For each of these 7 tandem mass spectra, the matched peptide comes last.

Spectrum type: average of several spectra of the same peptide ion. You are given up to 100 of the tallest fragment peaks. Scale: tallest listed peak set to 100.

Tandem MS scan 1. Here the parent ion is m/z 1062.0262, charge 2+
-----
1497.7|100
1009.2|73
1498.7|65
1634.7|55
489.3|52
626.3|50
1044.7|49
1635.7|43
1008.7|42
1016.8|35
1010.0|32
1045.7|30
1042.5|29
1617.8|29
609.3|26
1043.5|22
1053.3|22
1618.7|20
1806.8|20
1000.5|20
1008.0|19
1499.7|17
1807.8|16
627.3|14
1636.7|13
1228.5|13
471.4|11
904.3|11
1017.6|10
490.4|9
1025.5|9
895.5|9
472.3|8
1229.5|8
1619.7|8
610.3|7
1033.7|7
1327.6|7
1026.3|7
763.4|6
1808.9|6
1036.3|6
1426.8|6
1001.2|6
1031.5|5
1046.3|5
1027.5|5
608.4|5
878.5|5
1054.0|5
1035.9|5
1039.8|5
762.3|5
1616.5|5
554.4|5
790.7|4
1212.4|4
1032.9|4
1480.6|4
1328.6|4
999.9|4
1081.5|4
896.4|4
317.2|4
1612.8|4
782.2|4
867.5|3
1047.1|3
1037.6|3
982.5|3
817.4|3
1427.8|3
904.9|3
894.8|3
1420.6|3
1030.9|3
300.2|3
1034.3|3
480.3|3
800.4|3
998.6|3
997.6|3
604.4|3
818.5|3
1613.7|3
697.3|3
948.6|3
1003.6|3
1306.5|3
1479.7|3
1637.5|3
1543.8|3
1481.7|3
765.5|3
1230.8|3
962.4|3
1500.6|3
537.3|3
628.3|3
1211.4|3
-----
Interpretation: C(+57.02)RPPDAVVWPQNVDQVSR, very strong, 99%
Molecular formula: C91H143N29O28S | Intensity explained: 58%
Peak labels:
  300.2 b2-17
  317.2 b2
  471.4 y4-18
  489.3 y4
  490.4 y4 iso1
  604.4 y5
  608.4 b5-18
  609.3 b5-17
  610.3 b5-17 iso1
  626.3 b5
  627.3 b5 iso1
  697.3 b6
  800.4 y7-17
  817.4 y7
  867.5 a8
  878.5 b8-17
  895.5 b8
  896.4 b8 iso1
  904.3 y16^2+
  1025.5 y9-17
  1026.3 y9-17 iso1
  1042.5 y9
  1043.5 y9 iso1
  1053.3 prec-18^2+
  1081.5 b9
  1228.5 y10
  1229.5 y10 iso1
  1306.5 b11
  1327.6 y11
  1328.6 y11 iso1
  1420.6 b12
  1426.8 y12
  1427.8 y12 iso1
  1479.7 y13-18
  1497.7 y13
  1498.7 y13 iso1
  1612.8 y14
  1613.7 y14 iso1
  1617.8 b14-17
  1618.7 b14-17 iso1
  1634.7 b14
  1635.7 b14 iso1
  1806.8 y16
  1807.8 y16 iso1

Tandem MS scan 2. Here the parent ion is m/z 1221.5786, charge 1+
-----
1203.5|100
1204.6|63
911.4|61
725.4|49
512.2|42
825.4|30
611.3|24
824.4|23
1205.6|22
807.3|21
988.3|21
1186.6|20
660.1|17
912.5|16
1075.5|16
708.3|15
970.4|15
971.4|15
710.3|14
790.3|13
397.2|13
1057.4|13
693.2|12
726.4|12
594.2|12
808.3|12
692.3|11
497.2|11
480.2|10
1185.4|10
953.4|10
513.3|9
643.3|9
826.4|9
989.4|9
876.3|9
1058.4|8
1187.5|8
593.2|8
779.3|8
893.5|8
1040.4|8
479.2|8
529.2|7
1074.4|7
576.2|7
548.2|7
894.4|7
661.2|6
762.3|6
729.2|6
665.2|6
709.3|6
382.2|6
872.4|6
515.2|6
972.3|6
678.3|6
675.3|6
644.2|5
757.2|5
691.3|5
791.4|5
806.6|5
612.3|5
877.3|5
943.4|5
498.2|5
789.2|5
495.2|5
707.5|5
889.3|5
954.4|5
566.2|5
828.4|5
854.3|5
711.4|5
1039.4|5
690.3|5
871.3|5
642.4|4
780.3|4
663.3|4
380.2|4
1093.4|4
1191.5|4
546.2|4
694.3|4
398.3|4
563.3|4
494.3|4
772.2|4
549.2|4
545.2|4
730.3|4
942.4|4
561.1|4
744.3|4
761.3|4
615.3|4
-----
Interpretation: FYSVNVDYSK, very strong, 99%
Molecular formula: C57H80N12O18 | Intensity explained: 52%
Peak labels:
  397.2 y3
  398.3 y3 iso1
  497.2 b4
  512.2 y4
  513.3 y4 iso1
  611.3 b5 or y5
  692.3 b6-18
  708.3 y6-17
  709.3 y6-17 iso1
  710.3 b6
  711.4 b6 iso1
  725.4 y6
  726.4 y6 iso1
  807.3 b7-18
  808.3 b7-18 iso1
  824.4 y7
  825.4 b7
  826.4 b7 iso1
  911.4 y8
  912.5 y8 iso1
  970.4 b8-18
  988.3 b8
  989.4 b8 iso1
  1057.4 b9-18
  1058.4 b9-18 iso1
  1075.5 b9
  1203.5 prec-18

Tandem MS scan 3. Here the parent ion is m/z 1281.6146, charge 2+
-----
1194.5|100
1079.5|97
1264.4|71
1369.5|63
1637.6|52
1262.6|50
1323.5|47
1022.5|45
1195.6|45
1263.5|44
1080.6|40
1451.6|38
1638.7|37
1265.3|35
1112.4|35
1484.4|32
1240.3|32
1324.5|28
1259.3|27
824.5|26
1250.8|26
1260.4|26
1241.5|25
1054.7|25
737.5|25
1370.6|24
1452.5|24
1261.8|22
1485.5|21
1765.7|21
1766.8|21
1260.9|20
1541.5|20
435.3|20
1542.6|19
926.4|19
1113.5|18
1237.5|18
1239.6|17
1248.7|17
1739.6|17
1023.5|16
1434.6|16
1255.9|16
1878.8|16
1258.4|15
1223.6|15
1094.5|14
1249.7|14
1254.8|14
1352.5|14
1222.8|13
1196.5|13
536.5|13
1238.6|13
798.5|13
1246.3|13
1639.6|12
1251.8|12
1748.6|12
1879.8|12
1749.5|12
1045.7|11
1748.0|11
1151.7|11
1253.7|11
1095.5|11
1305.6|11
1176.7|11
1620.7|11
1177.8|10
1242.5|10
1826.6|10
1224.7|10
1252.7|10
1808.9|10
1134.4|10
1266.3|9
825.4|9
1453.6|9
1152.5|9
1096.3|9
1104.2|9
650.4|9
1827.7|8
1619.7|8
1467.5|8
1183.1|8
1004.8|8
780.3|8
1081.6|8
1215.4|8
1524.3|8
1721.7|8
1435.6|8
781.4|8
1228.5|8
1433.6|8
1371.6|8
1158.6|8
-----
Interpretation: DQLVTQLQWQENGPTSSNTPYR, very strong, 99%
Molecular formula: C110H168N32O39 | Intensity explained: 35%
Peak labels:
  435.3 y3
  650.4 y5
  737.5 y6
  780.3 b7-18
  798.5 b7
  824.5 y7
  825.4 y7 iso1
  926.4 b8
  1022.5 y9
  1023.5 y9 iso1
  1079.5 y10
  1080.6 y10 iso1
  1094.5 b9-18
  1112.4 b9
  1113.5 b9 iso1
  1223.6 b10-17
  1224.7 b10-17 iso1
  1240.3 b10
  1241.5 b10 iso1
  1352.5 b11-17
  1369.5 b11
  1370.6 b11 iso1
  1433.6 y13-17
  1619.7 b14-18 or y14-17
  1620.7 b14-17
  1637.6 b14
  1638.7 b14 iso1
  1721.7 b15-17

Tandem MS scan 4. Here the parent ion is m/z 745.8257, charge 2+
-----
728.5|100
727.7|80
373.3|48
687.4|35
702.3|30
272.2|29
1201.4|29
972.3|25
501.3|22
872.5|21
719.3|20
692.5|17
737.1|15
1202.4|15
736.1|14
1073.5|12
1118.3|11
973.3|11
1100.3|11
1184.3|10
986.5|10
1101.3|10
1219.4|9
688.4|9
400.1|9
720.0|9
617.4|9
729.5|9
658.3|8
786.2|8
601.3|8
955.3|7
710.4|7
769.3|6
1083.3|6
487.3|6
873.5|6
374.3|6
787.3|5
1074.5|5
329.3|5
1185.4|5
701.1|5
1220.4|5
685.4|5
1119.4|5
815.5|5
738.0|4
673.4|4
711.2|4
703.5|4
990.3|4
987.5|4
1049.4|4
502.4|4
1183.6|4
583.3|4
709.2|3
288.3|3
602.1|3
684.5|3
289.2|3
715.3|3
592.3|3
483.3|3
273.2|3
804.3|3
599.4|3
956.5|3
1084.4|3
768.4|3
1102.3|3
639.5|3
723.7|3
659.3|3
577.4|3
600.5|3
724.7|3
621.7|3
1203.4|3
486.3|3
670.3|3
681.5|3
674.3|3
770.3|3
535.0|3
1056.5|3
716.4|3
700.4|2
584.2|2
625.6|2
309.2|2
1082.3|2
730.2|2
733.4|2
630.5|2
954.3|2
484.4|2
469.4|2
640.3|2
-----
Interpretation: EC(+57.02)QSNGQWQTPR, very strong, 99%
Molecular formula: C60H91N21O22S | Intensity explained: 38%
Peak labels:
  272.2 y2
  373.3 y3
  374.3 y3 iso1
  400.1 b3-18
  483.3 y4-18
  501.3 y4
  502.4 y4 iso1
  658.3 b6-18
  670.3 y5-17
  687.4 y5
  688.4 y5 iso1
  737.1 prec-18^2+
  804.3 b7
  815.5 y6
  872.5 y7
  873.5 y7 iso1
  972.3 b8-18
  973.3 b8-18 iso1
  986.5 y8
  987.5 y8 iso1
  990.3 b8
  1056.5 y9-17
  1073.5 y9
  1074.5 y9 iso1
  1183.6 y10-18
  1201.4 b10-18 or y10
  1219.4 b10
  1220.4 b10 iso1

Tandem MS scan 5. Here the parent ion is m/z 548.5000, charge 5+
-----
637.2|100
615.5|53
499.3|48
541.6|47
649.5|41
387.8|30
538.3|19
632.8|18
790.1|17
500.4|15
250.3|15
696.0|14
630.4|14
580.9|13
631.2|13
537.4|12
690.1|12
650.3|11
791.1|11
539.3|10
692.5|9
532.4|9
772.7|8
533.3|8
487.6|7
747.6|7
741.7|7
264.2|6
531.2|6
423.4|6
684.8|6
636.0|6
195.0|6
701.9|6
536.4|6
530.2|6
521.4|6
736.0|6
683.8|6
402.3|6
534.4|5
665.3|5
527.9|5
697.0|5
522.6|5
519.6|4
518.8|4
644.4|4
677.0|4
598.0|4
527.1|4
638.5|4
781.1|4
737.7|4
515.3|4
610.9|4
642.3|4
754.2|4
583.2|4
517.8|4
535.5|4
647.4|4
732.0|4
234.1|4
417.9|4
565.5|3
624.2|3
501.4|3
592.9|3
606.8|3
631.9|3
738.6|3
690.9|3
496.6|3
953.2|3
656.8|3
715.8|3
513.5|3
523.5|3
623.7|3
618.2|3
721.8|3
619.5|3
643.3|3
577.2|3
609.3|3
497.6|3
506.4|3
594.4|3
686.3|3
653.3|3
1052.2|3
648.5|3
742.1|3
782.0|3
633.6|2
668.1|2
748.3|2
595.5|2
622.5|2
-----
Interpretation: GHSAQIAKPIRPGQHPAASPTHPGAVR, very strong, 99%
Molecular formula: C119H192N42O33 | Intensity explained: 20%
Peak labels:
  195.0 b2
  250.3 y5^2+
  402.3 y4
  499.3 y5
  500.4 y5 iso1
  532.4 y11^2+
  594.4 b6
  649.5 y13^2+
  665.3 b7
  692.5 y20^3+
  790.1 b15^2+

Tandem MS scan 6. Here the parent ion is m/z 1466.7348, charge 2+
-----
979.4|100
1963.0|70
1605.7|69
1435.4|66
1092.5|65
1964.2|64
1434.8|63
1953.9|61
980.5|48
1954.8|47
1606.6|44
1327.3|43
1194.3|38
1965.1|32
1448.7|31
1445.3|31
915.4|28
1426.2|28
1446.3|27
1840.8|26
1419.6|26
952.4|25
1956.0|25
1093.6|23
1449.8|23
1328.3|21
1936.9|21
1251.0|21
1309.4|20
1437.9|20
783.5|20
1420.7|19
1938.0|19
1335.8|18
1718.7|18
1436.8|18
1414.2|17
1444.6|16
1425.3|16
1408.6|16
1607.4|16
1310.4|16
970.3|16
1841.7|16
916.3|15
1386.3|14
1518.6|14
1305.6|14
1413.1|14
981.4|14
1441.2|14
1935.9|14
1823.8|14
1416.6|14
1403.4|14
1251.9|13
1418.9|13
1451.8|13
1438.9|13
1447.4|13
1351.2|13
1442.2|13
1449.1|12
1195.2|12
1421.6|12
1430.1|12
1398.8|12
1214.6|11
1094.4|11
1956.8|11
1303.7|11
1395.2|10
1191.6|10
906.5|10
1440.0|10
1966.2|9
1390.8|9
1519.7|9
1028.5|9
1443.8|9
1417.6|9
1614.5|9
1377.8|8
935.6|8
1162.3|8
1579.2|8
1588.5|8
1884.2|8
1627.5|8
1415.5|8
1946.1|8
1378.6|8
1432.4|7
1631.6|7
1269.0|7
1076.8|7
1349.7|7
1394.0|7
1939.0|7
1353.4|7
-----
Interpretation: FDGILGM(+15.99)GYPFISVNNVLPVFDNLM(+15.99)K, very strong, 99%
Molecular formula: C136H206N30O38S2 | Intensity explained: 45%
Peak labels:
  952.4 b9-18
  970.3 b9
  979.4 y8
  980.5 y8 iso1
  1092.5 y9
  1093.6 y9 iso1
  1191.6 y10
  1194.3 y21^2+
  1214.6 b11
  1305.6 y11
  1335.8 y24^2+
  1419.6 y12
  1420.7 y12 iso1
  1518.6 y13
  1519.7 y13 iso1
  1605.7 y14
  1606.6 y14 iso1
  1718.7 y15
  1823.8 b17-17
  1840.8 b17
  1841.7 b17 iso1
  1935.9 b18-18
  1936.9 b18-17
  1938.0 b18-17 iso1
  1953.9 b18
  1954.8 b18 iso1
  1963.0 y17
  1964.2 y17 iso1

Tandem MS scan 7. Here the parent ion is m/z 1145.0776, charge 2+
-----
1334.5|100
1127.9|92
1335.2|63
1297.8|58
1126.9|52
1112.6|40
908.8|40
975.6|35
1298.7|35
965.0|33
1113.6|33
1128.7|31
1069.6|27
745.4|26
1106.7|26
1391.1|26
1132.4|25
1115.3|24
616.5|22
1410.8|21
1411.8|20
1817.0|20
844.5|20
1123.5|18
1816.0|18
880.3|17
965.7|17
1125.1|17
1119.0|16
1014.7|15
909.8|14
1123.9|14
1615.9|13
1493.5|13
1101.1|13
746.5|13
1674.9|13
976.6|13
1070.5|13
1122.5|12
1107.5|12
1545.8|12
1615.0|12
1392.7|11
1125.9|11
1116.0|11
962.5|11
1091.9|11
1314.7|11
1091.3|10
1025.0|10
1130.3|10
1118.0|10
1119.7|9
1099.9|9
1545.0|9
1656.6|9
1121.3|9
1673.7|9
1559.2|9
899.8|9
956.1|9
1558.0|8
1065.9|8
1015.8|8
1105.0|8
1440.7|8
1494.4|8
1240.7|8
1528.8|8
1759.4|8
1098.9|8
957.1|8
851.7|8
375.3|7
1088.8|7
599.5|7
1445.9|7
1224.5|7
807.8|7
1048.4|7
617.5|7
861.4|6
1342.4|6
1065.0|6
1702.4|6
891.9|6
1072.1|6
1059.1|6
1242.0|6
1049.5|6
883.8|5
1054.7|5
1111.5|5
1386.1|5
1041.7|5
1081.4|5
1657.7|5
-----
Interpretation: C(+57.02)TVIGGSGFLGQHMVEQLLSR, very strong, 99%
Molecular formula: C98H161N29O30S2 | Intensity explained: 37%
Peak labels:
  375.3 y3
  599.5 y5-17
  616.5 y5
  617.5 y5 iso1
  745.4 y6
  746.5 y6 iso1
  844.5 y7
  851.7 y15^2+
  861.4 b9-18
  880.3 y16^2+
  908.8 y17^2+
  965.0 y18^2+
  975.6 y8
  976.6 y8 iso1
  1014.7 y19^2+ or b19^2+
  1112.6 y9
  1113.6 y9 iso1
  1240.7 y10
  1297.8 y11
  1298.7 y11 iso1
  1314.7 b13
  1410.8 y12
  1411.8 y12 iso1
  1445.9 b14
  1558.0 y13
  1559.2 y13 iso1
  1615.0 y14
  1615.9 y14 iso1
  1673.7 b16
  1816.0 y17
  1817.0 y17 iso1

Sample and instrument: Organism of origin: Rattus norvegicus. Precursor fragmentation: CID. Fragment masses are of low resolution, good to about 0.5 m/z.